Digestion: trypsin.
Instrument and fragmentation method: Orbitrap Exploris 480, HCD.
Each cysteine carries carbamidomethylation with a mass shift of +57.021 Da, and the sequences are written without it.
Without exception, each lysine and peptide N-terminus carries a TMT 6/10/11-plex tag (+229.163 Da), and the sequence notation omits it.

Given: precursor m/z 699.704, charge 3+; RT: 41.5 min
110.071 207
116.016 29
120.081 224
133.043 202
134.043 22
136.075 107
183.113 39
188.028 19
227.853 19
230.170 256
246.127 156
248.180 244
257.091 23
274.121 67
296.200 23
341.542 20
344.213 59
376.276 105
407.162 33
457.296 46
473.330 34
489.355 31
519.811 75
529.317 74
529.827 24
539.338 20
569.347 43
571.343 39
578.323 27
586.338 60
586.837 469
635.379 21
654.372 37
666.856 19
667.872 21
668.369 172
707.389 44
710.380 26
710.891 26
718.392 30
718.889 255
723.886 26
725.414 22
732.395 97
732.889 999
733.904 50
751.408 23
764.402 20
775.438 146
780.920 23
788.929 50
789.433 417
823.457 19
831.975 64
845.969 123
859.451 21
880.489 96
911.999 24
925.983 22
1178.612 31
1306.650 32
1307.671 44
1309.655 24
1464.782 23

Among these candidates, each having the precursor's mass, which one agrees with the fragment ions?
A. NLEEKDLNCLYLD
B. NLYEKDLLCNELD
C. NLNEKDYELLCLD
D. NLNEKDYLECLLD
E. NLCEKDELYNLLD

NLNEKDYELLCLD, listed as C. Count of matched b and y ions: 5 for A, 4 for B, 13 for C, 9 for D and 4 for E.

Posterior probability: 0.99
Peaks accounted for: imm(C(cam)) (133.043) | y1+ (134.043) | imm(Y) (136.075) | whole tag (230.170) | LC-CO internal (246.127) | LC internal (274.121) | b1+ (344.213) | y3+ (407.162) | b2+ (457.296) | b5++ (529.317) | b3+ (571.343) | b6-NH3++ (578.323) | b6++ (586.837) | b7++ (668.369) | b8-H2O++ (723.886) | b8++ (732.889) | b9-NH3++ (780.920) | b9++ (789.433) | b10++ (845.969) | b11++ (925.983) | b8+ (1464.782)